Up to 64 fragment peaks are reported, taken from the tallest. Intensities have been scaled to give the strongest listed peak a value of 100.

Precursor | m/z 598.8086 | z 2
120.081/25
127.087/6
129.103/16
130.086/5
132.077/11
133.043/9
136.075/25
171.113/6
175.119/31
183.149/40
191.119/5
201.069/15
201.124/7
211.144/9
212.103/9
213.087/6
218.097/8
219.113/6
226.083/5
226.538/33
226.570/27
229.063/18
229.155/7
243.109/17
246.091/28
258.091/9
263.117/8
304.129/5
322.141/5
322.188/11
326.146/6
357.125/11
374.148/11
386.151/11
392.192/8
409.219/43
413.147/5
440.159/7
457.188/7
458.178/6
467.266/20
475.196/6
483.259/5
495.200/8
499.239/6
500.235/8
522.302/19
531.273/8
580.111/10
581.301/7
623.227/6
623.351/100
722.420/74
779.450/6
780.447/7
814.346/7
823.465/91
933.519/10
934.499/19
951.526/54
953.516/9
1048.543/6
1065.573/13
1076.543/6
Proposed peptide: MNQTVTISFR 99%
Chemical formula: C51H85N15O16S
Backbone bonds with an ion: 9 of 9
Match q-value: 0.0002
Organism: Fervidobacterium changbaicum
Neutral mass: 1195.603 Da
Residues the ladder does not order: none
Fragment matches:
120.081/25 (imm F)
127.087/6 (?)
129.103/16 (?)
130.086/5 (?)
132.077/11 (?)
133.043/9 (?)
136.075/25 (?)
171.113/6 (?)
175.119/31 (y1)
183.149/40 (?)
191.119/5 (?)
201.069/15 (?)
201.124/7 (internal TV)
211.144/9 (?)
212.103/9 (?)
213.087/6 (?)
218.097/8 (a2)
219.113/6 (?)
226.083/5 (?)
226.538/33 (?)
226.570/27 (?)
229.063/18 (b2-NH3)
229.155/7 (?)
243.109/17 (internal NQ)
246.091/28 (b2)
258.091/9 (?)
263.117/8 (?)
304.129/5 (?)
322.141/5 (?)
322.188/11 (y2)
326.146/6 (?)
357.125/11 (b3-NH3)
374.148/11 (b3)
386.151/11 (?)
392.192/8 (y3-NH3)
409.219/43 (y3)
413.147/5 (?)
440.159/7 (?)
457.188/7 (b4-H2O)
458.178/6 (?)
467.266/20 (y8-H2O^2+)
475.196/6 (b4)
483.259/5 (?)
495.200/8 (?)
499.239/6 (?)
500.235/8 (?)
522.302/19 (y4)
531.273/8 (?)
580.111/10 (?)
581.301/7 (?)
623.227/6 (?)
623.351/100 (y5)
722.420/74 (y6)
779.450/6 (?)
780.447/7 (?)
814.346/7 (?)
823.465/91 (y7)
933.519/10 (y8-H2O)
934.499/19 (y8-NH3)
951.526/54 (y8)
953.516/9 (?)
1048.543/6 (y9-NH3)
1065.573/13 (y9)
1076.543/6 (?)

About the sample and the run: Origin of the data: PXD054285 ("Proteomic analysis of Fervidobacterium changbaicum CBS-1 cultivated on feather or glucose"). The biological material was derived from Fervidobacterium changbaicum. Sample conditions: strain: CBS-1; genome: CP026721. Digestion protease: trypsin. MS instrument: Orbitrap Exploris 480.